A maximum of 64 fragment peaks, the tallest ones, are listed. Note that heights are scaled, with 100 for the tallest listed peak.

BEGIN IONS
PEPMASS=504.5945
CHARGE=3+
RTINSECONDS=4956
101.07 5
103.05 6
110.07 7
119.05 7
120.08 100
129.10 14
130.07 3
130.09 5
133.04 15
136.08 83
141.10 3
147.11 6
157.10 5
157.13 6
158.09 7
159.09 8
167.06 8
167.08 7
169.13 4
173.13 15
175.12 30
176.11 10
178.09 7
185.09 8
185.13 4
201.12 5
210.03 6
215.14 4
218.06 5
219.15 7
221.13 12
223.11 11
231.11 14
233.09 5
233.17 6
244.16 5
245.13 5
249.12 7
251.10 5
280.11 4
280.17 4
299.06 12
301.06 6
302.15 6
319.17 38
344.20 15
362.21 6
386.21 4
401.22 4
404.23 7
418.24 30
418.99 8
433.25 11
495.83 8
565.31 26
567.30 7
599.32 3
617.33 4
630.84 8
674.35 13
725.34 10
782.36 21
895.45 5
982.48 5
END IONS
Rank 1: FTLAPSLGC[+57.0215]FVGSR (prob. 99%)
Mods: carbamidomethylation on C9
Calculated monoisotopic mass: 1510.7602 Da
Mass error: +0.9 ppm
Bonds covered: 11 of 13
Protein match: Translocator protein (TSPO, P30536)
Residues: 11-24
Taxon: Homo sapiens
Observed mass: 1510.762 Da
Residues whose order the peaks leave open: F1-T2, G12-S13
Annotated peaks:
m/z 175.12: y1
m/z 319.17: y3
m/z 418.24: y4
m/z 565.31: y5
m/z 725.34: y6
m/z 782.36: y7
m/z 895.45: y8
m/z 982.48: y9
m/z 249.12: b2
m/z 362.21: b3
m/z 433.25: b4
m/z 617.33: b6
m/z 158.09: y1-NH3
m/z 245.13: y2-NH3
m/z 302.15: y3-NH3
m/z 401.22: y4-NH3
m/z 231.11: b2-H2O
m/z 344.20: b3-H2O
m/z 599.32: b6-H2O
m/z 221.13: a2
m/z 129.10: int VG-CO
m/z 157.10: int VG
m/z 157.13: int LA-CO
m/z 167.08: int PS-H2O
m/z 173.13: int SL-CO
m/z 185.09: int PS
m/z 185.13: int LA
m/z 201.12: int SL
m/z 215.14: int TL
m/z 218.06: int GC[+57.0215]
m/z 120.08: imm. F
m/z 133.04: imm. C(cam)

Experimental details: The sample originates from Homo sapiens. Experimental condition: material: colon tissue; method: LC-MS/MS, Q Exactive HF. Peptide fragmentation: HCD.